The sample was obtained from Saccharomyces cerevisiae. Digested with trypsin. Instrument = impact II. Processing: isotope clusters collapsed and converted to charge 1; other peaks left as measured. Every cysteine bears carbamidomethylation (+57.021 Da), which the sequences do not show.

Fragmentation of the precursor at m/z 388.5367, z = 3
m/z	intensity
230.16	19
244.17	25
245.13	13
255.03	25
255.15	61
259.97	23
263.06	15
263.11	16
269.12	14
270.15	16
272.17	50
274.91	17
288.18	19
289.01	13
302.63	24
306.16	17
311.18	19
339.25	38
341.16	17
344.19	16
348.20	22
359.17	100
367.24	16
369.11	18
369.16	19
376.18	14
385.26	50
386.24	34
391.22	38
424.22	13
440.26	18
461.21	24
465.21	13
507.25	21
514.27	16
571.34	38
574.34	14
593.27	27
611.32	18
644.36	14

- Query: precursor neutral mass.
  Result 1162.588 Da; calc: (m/z − 1.00728) × 3.

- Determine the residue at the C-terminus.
  R, that is, arginine.

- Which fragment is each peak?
  y2-NH3	255.15
y2	272.17
b3-H2O	341.16
b3	359.17
y3	385.26
y4	571.34
b5	593.27

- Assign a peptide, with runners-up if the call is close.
  1) RSDFSWLPR 99%

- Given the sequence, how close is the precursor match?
  Theory gives m/z 388.5367; the error is then -0.1 ppm.

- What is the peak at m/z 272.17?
  At m/z 272.17: y2, corresponding to the last 2 residues (PR), charge 1+.

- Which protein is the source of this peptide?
  Protein PET20, mitochondrial (PET20, Q99373), residues 97 to 105.